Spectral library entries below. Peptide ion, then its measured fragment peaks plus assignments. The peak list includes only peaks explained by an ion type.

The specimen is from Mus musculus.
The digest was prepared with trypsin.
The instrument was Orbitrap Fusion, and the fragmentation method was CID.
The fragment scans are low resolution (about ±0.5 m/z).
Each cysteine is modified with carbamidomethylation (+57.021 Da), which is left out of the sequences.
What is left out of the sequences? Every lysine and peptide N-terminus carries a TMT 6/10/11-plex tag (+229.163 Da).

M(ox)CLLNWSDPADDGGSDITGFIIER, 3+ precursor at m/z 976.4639
417.37	20	y3
530.51	34	y4
677.58	12	y5
734.54	55	y6
763.56	26	b4
823.05	18	y16-18^2
832.07	74	y16^2
835.59	55	y7
877.56	34	b5
889.50	25	y17^2 or b14^2
932.80	20	y18^2 or b15^2
948.78	11	y8
990.60	13	b16^2
1038.25	15	b17-18^2
1047.09	23	b17^2
1063.67	50	y9 or b6
1083.33	15	y20^2
1088.83	67	b18-18^2
1097.58	27	b18^2
1117.05	16	b19-18^2
1150.71	36	y10 or b7
1190.76	20	y11-17 or b20-18^2
1199.65	67	b20^2
1207.81	15	y11
1256.22	48	b21^2
1264.75	24	y12
1265.69	100	b8
1312.84	15	b22^2
1377.33	12	b23^2
Confidence: 0.99